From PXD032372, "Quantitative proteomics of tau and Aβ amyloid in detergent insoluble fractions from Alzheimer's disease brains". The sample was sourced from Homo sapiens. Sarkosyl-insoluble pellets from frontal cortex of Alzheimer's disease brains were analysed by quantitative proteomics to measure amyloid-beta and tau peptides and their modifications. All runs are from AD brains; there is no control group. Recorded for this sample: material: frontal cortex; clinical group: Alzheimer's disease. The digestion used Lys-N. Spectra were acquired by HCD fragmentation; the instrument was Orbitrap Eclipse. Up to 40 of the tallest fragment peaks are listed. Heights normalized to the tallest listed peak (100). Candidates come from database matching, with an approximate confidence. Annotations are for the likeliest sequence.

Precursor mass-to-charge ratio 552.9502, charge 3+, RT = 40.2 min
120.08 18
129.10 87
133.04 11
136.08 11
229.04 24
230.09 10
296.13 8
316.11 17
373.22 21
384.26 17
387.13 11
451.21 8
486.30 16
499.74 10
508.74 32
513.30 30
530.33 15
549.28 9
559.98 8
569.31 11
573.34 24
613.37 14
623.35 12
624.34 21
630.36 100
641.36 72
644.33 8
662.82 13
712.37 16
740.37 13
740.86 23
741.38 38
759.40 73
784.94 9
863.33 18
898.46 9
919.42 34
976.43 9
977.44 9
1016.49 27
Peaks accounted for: 373.22 is y3+; 486.30 is y4+; 573.34 is y5+; 630.36 is y6+; 759.40 is y7+; 919.42 is y8+; 1016.49 is y9+; 508.74 is y9++; 384.26 is b4+; 513.30 is b5+; 641.36 is b6+; 451.21 is y8-H2O++; 499.74 is y9-H2O++; 623.35 is b6-H2O+; 624.34 is b6-NH3+; 613.37 is a6+; 387.13 is internal PC(cam)E; 133.04 is immonium C(cam)
Candidate sequences: {"KAALEQPC(cam)EGSLTRP": 0.99}
Calculated mass: 1655.8301 Da | Mass error: -0.8 ppm | Explained intensity: 58% | Protein's organism: Homo sapiens